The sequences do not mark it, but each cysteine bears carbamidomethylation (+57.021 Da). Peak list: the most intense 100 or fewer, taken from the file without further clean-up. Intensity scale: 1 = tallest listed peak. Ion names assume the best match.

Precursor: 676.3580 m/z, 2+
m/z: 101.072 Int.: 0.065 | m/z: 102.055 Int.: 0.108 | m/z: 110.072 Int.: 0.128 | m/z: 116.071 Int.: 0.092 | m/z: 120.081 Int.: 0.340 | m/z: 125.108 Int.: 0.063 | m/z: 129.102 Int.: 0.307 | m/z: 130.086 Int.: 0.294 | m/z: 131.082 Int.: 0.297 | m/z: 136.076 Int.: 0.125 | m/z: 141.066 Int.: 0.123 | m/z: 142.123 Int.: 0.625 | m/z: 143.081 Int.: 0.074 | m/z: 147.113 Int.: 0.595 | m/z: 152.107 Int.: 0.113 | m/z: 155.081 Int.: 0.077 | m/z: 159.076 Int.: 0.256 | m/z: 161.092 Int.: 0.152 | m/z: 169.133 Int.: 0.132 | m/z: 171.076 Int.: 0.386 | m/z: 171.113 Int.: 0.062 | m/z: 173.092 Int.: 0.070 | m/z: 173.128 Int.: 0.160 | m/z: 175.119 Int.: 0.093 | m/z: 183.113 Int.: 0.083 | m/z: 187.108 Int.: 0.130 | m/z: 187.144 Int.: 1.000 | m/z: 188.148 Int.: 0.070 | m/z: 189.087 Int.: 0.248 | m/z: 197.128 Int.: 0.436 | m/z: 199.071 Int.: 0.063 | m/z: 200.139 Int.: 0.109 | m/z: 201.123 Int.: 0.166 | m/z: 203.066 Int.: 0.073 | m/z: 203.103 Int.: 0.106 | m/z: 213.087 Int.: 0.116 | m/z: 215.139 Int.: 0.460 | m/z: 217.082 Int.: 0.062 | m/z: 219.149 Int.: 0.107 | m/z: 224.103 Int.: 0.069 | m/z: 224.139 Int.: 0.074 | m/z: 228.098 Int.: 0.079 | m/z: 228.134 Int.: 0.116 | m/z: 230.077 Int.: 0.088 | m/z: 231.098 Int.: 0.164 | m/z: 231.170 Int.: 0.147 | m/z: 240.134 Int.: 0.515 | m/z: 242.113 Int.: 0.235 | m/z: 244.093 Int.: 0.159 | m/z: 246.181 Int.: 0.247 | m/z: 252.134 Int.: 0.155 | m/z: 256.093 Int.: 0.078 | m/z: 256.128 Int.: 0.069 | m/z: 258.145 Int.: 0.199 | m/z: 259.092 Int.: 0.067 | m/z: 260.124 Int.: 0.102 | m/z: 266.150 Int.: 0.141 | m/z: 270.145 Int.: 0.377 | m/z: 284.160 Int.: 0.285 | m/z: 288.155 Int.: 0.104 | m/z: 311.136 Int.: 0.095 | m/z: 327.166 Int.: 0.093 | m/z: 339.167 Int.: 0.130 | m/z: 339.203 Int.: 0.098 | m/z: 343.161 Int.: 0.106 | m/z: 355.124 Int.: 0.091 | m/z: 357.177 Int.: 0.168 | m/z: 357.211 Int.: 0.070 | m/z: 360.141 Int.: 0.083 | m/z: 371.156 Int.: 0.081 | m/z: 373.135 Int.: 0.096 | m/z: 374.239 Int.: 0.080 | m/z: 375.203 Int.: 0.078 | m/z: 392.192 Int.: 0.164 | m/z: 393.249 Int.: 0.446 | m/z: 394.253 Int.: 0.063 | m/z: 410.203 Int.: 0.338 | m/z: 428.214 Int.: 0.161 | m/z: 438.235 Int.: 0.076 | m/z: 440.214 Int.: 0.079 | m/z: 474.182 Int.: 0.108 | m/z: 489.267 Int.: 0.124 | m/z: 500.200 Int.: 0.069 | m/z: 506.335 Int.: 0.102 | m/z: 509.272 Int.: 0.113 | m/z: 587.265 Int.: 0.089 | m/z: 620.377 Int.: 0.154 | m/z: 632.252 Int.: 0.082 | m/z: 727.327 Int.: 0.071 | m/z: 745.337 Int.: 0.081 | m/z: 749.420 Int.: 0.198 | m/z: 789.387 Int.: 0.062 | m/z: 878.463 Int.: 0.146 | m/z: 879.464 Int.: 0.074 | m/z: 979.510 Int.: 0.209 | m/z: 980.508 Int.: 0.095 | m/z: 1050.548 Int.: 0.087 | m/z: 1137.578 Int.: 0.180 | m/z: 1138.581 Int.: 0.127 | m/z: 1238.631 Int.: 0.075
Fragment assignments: y1 at 147.113 | y2 at 246.181 | y3 at 393.249 | y4 at 506.335 | y5 at 620.377 | y6 at 749.420 | y7 at 878.463 | y8 at 979.510 | y9 at 1050.548 | y10 at 1137.578 | y11 at 1238.631 | b2 at 215.139 | y1-H2O at 129.102 | y1-NH3 at 130.086 | b2-H2O at 197.128 | b3-H2O at 284.160 | a2 at 187.144 | TSA-H2O internal at 242.113 | TSA internal at 260.124 | ENI-H2O internal at 339.167 | EEN-H2O internal at 355.124 | ENI internal at 357.177 | TEE internal at 360.141 | EEN internal at 373.135 | NIF internal at 375.203 | TEEN internal at 474.182 | Imm-E at 102.055 | Imm-F at 120.081 | a2 M+1 at 188.148 | y3 M+1 at 394.253 | y7 M+1 at 879.464 | y8 M+1 at 980.508 | y10 M+1 at 1138.581
Proposed sequence: ITSATEENIFVK [99%]
PTMs: none | Theoretical neutral mass: 1350.7031 Da | Precursor mass error: -1.2 ppm | Bond coverage: 11 of 11 | Observed mass: 1350.701 Da | Residues the ladder does not order: none

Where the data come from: Derived from Rattus norvegicus. For digestion, trypsin was used.